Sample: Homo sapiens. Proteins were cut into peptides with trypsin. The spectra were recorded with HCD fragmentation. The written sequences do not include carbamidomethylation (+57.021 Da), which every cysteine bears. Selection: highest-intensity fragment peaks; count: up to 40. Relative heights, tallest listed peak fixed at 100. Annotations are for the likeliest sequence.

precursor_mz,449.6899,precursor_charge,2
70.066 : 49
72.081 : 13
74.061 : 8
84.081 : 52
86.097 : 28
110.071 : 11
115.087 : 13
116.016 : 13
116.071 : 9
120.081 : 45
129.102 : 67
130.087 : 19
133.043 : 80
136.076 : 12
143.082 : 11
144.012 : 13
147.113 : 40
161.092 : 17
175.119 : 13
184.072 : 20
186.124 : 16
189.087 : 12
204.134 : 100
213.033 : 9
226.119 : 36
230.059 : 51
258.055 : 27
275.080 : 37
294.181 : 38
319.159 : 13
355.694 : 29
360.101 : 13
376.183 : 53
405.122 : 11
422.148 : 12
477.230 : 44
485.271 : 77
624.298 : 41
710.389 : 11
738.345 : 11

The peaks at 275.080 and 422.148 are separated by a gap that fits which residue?
Difference 147.068, in line with phenylalanine (F) (residue mass 147.068).

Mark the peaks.
147.11 -> y1 | 204.13 -> y2 | 319.16 -> y3 | 376.18 -> y4 | 477.23 -> y5 | 624.30 -> y6 | 738.35 -> y7 | 275.08 -> b2 | 422.15 -> b3 | 129.10 -> y1-H2O | 130.09 -> y1-NH3 | 186.12 -> y2-H2O | 258.06 -> b2-NH3 | 405.12 -> b3-NH3 | 133.04 -> a1 | 74.06 -> immonium T | 84.08 -> immonium K-NH3 | 120.08 -> immonium F

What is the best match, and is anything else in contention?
{"CNFTGDGK": "near certain"}

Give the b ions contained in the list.
b2 and b3.

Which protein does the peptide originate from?
Arpin (ARPIN, Q7Z6K5), residues 183 to 190.